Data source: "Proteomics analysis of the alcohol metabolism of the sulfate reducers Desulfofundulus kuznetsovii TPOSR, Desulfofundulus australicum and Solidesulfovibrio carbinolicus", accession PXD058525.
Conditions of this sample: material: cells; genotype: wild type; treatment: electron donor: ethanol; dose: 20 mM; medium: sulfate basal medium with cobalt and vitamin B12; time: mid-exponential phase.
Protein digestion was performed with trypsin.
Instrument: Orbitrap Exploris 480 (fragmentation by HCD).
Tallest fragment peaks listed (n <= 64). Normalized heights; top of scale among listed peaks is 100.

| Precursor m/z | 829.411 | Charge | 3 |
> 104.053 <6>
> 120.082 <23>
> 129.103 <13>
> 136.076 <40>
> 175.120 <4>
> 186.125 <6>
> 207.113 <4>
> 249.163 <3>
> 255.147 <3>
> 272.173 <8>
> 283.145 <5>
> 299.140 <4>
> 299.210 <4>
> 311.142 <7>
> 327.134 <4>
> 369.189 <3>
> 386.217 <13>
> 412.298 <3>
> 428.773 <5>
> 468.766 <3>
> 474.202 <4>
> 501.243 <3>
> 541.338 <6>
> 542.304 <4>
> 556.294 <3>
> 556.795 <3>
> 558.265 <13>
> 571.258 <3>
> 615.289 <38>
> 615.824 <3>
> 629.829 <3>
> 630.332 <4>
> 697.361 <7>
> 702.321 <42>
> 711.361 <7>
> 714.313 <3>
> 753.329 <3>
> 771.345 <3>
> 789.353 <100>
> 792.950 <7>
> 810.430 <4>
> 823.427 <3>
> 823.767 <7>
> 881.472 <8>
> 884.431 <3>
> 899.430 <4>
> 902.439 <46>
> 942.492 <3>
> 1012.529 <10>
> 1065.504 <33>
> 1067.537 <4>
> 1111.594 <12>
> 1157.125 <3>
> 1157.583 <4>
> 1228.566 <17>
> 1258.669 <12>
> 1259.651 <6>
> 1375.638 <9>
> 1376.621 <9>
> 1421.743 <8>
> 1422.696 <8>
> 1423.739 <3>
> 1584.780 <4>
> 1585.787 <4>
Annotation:
y1	175.120
y2	272.173
y3	386.217
y4	501.243
y5	558.265
y6	615.289
y7	702.321
y8	789.353
y9	902.439
y10	1065.504
y11	1228.566
y12	1375.638
b3	299.210
b4	412.298
b5	541.338
b8	810.430
b9	881.472
b10	1012.529
b11	1111.594
b11++	556.294
b12	1258.669
b12++	629.829
b13	1421.743
b13++	711.361
b14	1584.780
y2-NH3	255.147
y3-NH3	369.189
y6-H2O++	299.140
y8-H2O	771.345
y9-H2O	884.431
GK internal	186.125
FY-CO internal	283.145
FY internal	311.142
YY internal	327.134
FYY internal	474.202
immonium M	104.053
immonium F	120.082
immonium Y	136.076
b11++ iso1	556.795
b12++ iso1	630.332
b14 iso1	1585.787
Putative IDs: {"LGKLEGPDAMVFYYLSSGGDNPR": "99%"}
Mods: none
Chemical formula: C111H168N28O35S
Matched intensity: 83%
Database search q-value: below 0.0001
Order not fixed by the main ion series: L1-K3, G6-D8